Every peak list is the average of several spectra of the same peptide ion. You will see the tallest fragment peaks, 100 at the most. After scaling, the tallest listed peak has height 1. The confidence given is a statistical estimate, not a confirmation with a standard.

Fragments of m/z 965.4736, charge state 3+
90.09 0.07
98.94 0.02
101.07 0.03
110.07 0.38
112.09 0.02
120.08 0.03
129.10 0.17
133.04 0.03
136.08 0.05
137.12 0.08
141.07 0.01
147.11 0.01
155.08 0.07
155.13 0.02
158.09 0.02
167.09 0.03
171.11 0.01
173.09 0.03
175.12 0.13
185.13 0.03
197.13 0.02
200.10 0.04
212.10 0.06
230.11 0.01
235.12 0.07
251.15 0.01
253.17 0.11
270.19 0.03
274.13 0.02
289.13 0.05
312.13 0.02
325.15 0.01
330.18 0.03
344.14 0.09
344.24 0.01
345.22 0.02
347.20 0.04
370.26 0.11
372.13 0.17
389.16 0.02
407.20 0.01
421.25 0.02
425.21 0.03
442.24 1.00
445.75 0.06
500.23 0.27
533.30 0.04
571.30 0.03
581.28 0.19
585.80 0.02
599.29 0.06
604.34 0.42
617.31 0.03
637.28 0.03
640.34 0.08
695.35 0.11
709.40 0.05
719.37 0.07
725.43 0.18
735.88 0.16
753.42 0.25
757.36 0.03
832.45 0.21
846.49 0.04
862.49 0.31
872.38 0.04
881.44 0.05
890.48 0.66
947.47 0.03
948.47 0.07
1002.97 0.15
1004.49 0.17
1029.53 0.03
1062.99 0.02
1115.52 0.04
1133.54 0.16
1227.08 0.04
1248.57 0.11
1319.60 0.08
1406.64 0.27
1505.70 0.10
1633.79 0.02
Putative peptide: LRGDPTLHPGGC[+57.0215]KVSADEGDLDASVATR
Confidence in the match: 0.99
Modified residues: carbamidomethylation on C12
Elemental formula: C119H196N38O44S
Matched intensity: 81%
Assigned peaks:
m/z 110.07: immonium H
m/z 112.09: immonium R-NH3
m/z 133.04: immonium C(cam)
m/z 155.08: int. PG
m/z 158.09: y1-NH3
m/z 171.11: int. VA
m/z 173.09: int. AT
m/z 175.12: y1
m/z 212.10: int. PGG
m/z 235.12: int. HP
m/z 251.15: int. LH
m/z 253.17: b2-NH3
m/z 270.19: b2
m/z 289.13: int. C[+57.0215]K
m/z 330.18: y3-NH3
m/z 347.20: y3
m/z 372.13: int. PGGC[+57.0215]
m/z 425.21: b4-NH3
m/z 442.24: b4
m/z 445.75: b8 2+
m/z 500.23: int. PGGC[+57.0215]K
m/z 533.30: y5
m/z 599.29: int. PGGC[+57.0215]KV
m/z 604.34: y6
m/z 640.34: b6
m/z 695.35: b13 2+
m/z 719.37: y7
m/z 725.43: a7
m/z 735.88: b14-H2O 2+
m/z 753.42: b7
m/z 832.45: y8
m/z 862.49: a8
m/z 881.44: b17 2+
m/z 890.48: b8
m/z 947.47: y9
m/z 1002.97: y20 2+
m/z 1004.49: y10
m/z 1062.99: y21-NH3 2+
m/z 1115.52: y11-H2O
m/z 1133.54: y11
m/z 1227.08: y24 2+
m/z 1248.57: y12
m/z 1319.60: y13
m/z 1406.64: y14
m/z 1505.70: y15
m/z 1633.79: y16

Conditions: The analysed material came from Escherichia coli. Fragmentation was carried out by HCD.